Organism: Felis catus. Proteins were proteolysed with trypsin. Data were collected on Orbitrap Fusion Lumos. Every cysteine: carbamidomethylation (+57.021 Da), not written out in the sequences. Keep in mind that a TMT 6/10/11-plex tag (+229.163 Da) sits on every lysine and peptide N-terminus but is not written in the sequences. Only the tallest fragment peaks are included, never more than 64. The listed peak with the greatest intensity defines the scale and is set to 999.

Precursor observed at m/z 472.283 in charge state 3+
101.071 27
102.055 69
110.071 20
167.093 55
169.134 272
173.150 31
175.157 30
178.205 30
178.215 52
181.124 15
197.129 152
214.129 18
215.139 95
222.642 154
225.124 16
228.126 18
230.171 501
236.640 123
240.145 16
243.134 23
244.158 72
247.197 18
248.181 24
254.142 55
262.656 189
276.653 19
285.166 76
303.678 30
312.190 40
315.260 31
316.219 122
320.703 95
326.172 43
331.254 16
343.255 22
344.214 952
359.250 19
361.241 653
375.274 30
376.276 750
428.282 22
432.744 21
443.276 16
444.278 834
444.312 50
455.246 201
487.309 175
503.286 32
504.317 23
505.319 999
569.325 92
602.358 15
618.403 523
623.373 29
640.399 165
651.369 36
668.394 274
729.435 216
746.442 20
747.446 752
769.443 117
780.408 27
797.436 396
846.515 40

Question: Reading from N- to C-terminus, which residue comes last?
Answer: K = lysine.

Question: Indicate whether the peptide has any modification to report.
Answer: Modifications to report: none.

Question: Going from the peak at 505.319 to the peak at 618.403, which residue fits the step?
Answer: Subtraction gives 113.084, which matches the residue mass of leucine or isoleucine (L/I) (113.084).

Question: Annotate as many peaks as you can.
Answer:
376.276	y1 +K
505.319	y2 +E
618.403	y3 +I
747.446	y4 +E
846.515	y5 +V
344.214	b1 +N
569.325	b3 +QP
668.394	b4 +V
797.436	b5 +E
359.250	y1-NH3
487.309	y2-H2O
244.158	y2-H2O 2+
729.435	y4-H2O
455.246	b2-NH3
651.369	b4-NH3
780.408	b5-NH3
316.219	a1
444.278	a2
640.399	a4
769.443	a5
169.134	internal PV-CO
197.129	internal PV
215.139	internal EI-CO
225.124	internal EI-H2O
243.134	internal EI
326.172	internal PVE
101.071	Q immonium
102.055	E immonium
230.171	tag ion

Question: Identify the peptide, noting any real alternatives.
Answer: NQPVEIEK
Match probability: 0.99
Other possibilities: -

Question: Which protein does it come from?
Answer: Haptoglobin (E3UTY9), residues 169 to 176 (not unique: other genes encoding it, 3).

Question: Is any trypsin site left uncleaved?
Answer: No missed cleavages.

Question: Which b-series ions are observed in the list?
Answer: b1, b3, b4 and b5.